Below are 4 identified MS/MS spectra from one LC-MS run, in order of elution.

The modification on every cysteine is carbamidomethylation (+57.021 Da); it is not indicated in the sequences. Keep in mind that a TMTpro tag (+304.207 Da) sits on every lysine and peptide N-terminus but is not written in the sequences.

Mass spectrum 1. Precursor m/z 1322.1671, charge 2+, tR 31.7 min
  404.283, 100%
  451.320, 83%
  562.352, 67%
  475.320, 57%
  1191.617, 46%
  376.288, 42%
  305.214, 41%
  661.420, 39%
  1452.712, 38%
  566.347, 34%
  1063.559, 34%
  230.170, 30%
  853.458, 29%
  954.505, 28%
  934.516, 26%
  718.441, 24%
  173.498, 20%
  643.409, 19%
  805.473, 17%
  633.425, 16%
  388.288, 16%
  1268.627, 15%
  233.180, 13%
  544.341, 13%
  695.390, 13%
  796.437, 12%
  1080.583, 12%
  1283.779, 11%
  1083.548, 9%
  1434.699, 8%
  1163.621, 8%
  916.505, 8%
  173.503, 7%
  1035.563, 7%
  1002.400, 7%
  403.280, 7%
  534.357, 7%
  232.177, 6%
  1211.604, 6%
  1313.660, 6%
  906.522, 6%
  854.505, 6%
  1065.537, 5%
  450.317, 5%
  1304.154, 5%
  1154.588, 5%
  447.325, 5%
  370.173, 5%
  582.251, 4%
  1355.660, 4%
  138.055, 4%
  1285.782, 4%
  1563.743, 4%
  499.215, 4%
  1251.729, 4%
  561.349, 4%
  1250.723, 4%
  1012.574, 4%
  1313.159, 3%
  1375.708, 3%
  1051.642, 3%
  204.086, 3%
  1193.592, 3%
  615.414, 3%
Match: VASVGSEEQPSGGAETGTEDK, confident, 99%
Share of listed intensity explained: 83%
Protein match: Mitochondrial poly(A) polymerase (Mtpap, D3ZPN5)
Peak assignments:
305.214 → tag ion
370.173 → int QPSG
376.288 → a1
404.283 → b1
447.325 → a2
451.320 → y1
475.320 → b2
499.215 → int PSGGAE
534.357 → a3
544.341 → b3-H2O
562.352 → b3
566.347 → y2
633.425 → a4
643.409 → b4-H2O
661.420 → b4
695.390 → y3
718.441 → b5
796.437 → y4
805.473 → b6
853.458 → y5
906.522 → a7
916.505 → b7-H2O
934.516 → b7
954.505 → y6
1035.563 → a8
1063.559 → b8
1065.537 → y7-H2O
1083.548 → y7
1154.588 → y8
1163.621 → a9
1191.617 → b9
1193.592 → y9-H2O
1211.604 → y9
1268.627 → y10
1313.159 → p-H2O 2+
1313.660 → p-NH3 2+
1355.660 → y11
1375.708 → b11
1434.699 → y12-H2O
1452.712 → y12
1563.743 → y13-NH3

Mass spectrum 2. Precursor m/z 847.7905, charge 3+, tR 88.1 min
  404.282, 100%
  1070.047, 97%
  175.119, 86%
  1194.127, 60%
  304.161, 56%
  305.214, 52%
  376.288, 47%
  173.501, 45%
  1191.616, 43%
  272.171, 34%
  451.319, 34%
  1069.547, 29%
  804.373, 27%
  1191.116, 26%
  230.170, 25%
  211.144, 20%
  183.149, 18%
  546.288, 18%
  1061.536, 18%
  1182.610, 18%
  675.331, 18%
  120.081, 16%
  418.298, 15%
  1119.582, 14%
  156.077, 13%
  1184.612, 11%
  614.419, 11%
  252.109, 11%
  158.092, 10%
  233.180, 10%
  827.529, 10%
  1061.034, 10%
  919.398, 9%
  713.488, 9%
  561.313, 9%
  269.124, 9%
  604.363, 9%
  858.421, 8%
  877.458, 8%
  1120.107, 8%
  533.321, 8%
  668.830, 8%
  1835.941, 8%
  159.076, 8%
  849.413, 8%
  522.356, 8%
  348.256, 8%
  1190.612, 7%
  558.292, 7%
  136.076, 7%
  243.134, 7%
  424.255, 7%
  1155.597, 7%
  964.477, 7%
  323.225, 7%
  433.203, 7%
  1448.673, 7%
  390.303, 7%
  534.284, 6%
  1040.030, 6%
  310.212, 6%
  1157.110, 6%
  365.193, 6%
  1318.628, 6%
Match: VPIVNHLEFLRDEELEER, confident, 99%
Share of listed intensity explained: 47%
Peak assignments:
120.081 → imm(F)
158.092 → y1-NH3
175.119 → y1
304.161 → y2
305.214 → tag ion
310.212 → int PIV
365.193 → int NHL
376.288 → a1
404.282 → b1
424.255 → int PIVN
433.203 → y3
546.288 → y4
561.313 → int PIVNH
614.419 → b3
675.331 → y5
713.488 → b4
804.373 → y6
827.529 → b5
849.413 → y13-NH3 2+
919.398 → y7
964.477 → y15 2+
1061.034 → y17-NH3 2+
1061.536 → y17-NH3 2+ isotope
1069.547 → y17 2+
1318.628 → y10-NH3

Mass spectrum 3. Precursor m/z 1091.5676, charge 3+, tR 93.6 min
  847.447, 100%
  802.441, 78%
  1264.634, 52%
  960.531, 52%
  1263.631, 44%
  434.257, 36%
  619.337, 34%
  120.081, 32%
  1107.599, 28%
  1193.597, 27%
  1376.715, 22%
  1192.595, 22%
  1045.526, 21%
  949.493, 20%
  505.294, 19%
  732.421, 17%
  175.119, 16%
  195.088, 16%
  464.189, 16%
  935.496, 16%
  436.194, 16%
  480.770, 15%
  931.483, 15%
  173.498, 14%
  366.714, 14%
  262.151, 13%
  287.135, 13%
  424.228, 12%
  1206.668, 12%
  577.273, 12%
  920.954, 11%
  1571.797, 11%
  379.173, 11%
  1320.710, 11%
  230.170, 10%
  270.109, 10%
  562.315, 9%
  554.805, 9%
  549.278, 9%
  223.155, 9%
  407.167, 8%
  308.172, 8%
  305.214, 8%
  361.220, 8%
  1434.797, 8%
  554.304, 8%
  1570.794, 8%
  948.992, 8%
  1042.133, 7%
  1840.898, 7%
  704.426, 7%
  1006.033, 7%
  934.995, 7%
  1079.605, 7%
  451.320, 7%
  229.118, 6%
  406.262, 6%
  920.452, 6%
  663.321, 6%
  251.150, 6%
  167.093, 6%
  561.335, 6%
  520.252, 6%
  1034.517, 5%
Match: EAGGIDLFVGGIGPDGHIAFNEPGSSLVSR, confident, 99%
Share of listed intensity explained: 77%
Protein match: Glucosamine-6-phosphate isomerase (Gnpda2, F7FL82)
Peak assignments:
120.081 → imm(F)
167.093 → int GH-CO
175.119 → y1
195.088 → int GH
223.155 → int HI-CO
229.118 → int ID
251.150 → int HI
262.151 → y2
270.109 → int GPD
305.214 → tag ion
308.172 → int GHI
361.220 → y3
406.262 → a1
407.167 → int PDGH
434.257 → b1
505.294 → b2
520.252 → int PDGHI
561.335 → y5
562.315 → b3
619.337 → b4
704.426 → a5
732.421 → b5
802.441 → y8
847.447 → b6
920.452 → y18 2+
920.954 → y18 2+ isotope
931.483 → y9
948.992 → b17 2+
960.531 → b7
1045.526 → y10
1079.605 → a8
1107.599 → b8
1192.595 → y11
1193.597 → y11 isotope
1206.668 → b9
1263.631 → y12
1264.634 → y12 isotope
1320.710 → b11
1376.715 → y13
1570.794 → y15
1571.797 → y15 isotope

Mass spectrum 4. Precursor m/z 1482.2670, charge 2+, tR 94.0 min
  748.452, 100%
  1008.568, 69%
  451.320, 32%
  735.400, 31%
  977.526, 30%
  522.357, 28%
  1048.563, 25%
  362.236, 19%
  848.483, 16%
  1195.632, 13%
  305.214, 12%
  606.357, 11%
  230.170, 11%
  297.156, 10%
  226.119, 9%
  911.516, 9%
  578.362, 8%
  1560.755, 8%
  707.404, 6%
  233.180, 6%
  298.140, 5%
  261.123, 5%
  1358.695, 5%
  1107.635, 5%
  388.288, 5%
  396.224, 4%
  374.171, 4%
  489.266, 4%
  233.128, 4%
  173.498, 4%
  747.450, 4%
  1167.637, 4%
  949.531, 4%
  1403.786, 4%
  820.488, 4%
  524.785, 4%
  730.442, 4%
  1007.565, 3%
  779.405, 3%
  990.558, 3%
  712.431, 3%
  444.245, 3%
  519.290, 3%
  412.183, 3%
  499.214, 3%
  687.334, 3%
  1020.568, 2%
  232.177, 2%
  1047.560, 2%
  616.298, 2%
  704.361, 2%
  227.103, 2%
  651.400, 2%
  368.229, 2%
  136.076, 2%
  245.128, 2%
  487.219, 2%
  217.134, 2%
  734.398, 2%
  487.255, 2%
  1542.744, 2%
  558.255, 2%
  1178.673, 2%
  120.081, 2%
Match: GPFELEAFYSDPQAVPYPEAK, confident, 99%
Share of listed intensity explained: 89%
Protein match: Heat shock protein 105 kDa (Hsph1, Q66HA8)
Peak assignments:
120.081 → imm(F)
136.076 → imm(Y)
217.134 → int PF-CO
226.119 → int PQ
227.103 → int PE
233.128 → int PY-CO
245.128 → int PF
261.123 → int PY
297.156 → int PQA
298.140 → int PEA
305.214 → tag ion
362.236 → b1
374.171 → int PFE
396.224 → int PQAV
412.183 → int DPQA
451.320 → y1
487.219 → int PYPE
487.255 → int PFEL
522.357 → y2
558.255 → int PYPEA
578.362 → a3
606.357 → b3
616.298 → int PFELE
651.400 → y3
687.334 → int PFELEA
707.404 → a4
730.442 → y4-H2O
735.400 → b4
748.452 → y4
820.488 → a5
848.483 → b5
911.516 → y5
949.531 → a6
977.526 → b6
990.558 → y6-H2O
1008.568 → y6
1020.568 → a7
1048.563 → b7
1107.635 → y7
1167.637 → a8
1178.673 → y8
1195.632 → b8
1358.695 → b9
1403.786 → y10
1542.744 → b11-H2O
1560.755 → b11

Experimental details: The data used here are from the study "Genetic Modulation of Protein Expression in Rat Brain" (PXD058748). The sample was obtained from Rattus norvegicus. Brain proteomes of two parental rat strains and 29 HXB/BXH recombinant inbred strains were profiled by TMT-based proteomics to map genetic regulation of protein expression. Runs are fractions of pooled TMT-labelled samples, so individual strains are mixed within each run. Conditions of this sample: material: whole brain. Digested with trypsin. Spectra were acquired by HCD fragmentation; the instrument was Orbitrap Fusion.